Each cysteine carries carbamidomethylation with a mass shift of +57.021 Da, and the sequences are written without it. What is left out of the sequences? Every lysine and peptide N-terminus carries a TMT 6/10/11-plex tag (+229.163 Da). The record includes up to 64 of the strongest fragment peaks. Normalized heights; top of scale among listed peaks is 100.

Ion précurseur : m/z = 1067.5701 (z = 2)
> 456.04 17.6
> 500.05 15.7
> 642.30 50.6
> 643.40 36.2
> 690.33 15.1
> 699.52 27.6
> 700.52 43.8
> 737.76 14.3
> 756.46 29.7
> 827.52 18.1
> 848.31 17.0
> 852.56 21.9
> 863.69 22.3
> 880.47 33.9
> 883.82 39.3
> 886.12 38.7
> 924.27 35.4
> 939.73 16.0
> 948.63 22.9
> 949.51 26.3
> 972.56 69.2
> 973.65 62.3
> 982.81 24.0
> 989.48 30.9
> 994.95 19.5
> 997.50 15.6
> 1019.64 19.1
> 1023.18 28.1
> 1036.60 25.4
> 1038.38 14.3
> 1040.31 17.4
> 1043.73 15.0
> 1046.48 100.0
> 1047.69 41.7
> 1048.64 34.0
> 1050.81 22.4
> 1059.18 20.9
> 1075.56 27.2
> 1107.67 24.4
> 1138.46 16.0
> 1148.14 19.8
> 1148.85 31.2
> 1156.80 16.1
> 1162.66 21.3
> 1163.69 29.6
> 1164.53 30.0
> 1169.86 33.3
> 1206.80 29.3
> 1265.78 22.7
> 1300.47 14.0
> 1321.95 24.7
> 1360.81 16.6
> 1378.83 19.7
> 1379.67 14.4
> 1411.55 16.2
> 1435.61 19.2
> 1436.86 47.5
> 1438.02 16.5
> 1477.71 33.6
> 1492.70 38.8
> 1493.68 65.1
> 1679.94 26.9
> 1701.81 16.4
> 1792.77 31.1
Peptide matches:
* IIADNAGYDSADLVAQLR	favoured, 80%
Annotation:
> 456.04 17.6 = ?
> 500.05 15.7 = ?
> 642.30 50.6 = b4
> 643.40 36.2 = ?
> 690.33 15.1 = ?
> 699.52 27.6 = y6
> 700.52 43.8 = ?
> 737.76 14.3 = ?
> 756.46 29.7 = b5
> 827.52 18.1 = b6
> 848.31 17.0 = ?
> 852.56 21.9 = ?
> 863.69 22.3 = ?
> 880.47 33.9 = ?
> 883.82 39.3 = ?
> 886.12 38.7 = ?
> 924.27 35.4 = ?
> 939.73 16.0 = ?
> 948.63 22.9 = ?
> 949.51 26.3 = ?
> 972.56 69.2 = y9
> 973.65 62.3 = ?
> 982.81 24.0 = ?
> 989.48 30.9 = ?
> 994.95 19.5 = ?
> 997.50 15.6 = ?
> 1019.64 19.1 = a8
> 1023.18 28.1 = ?
> 1036.60 25.4 = ?
> 1038.38 14.3 = ?
> 1040.31 17.4 = ?
> 1043.73 15.0 = ?
> 1046.48 100.0 = ?
> 1047.69 41.7 = ?
> 1048.64 34.0 = ?
> 1050.81 22.4 = ?
> 1059.18 20.9 = ?
> 1075.56 27.2 = ?
> 1107.67 24.4 = ?
> 1138.46 16.0 = ?
> 1148.14 19.8 = ?
> 1148.85 31.2 = ?
> 1156.80 16.1 = ?
> 1162.66 21.3 = b9
> 1163.69 29.6 = ?
> 1164.53 30.0 = ?
> 1169.86 33.3 = ?
> 1206.80 29.3 = ?
> 1265.78 22.7 = ?
> 1300.47 14.0 = ?
> 1321.95 24.7 = ?
> 1360.81 16.6 = ?
> 1378.83 19.7 = y13
> 1379.67 14.4 = y13 13C
> 1411.55 16.2 = ?
> 1435.61 19.2 = b12
> 1436.86 47.5 = ?
> 1438.02 16.5 = ?
> 1477.71 33.6 = ?
> 1492.70 38.8 = y14
> 1493.68 65.1 = ?
> 1679.94 26.9 = ?
> 1701.81 16.4 = b15-NH3
> 1792.77 31.1 = ?

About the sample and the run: Sample from Homo sapiens. Sample conditions: fraction: 2. Proteins were proteolysed with trypsin. Acquisition: CID on Orbitrap Fusion Lumos. Fragment m/z values are accurate only to about 0.5.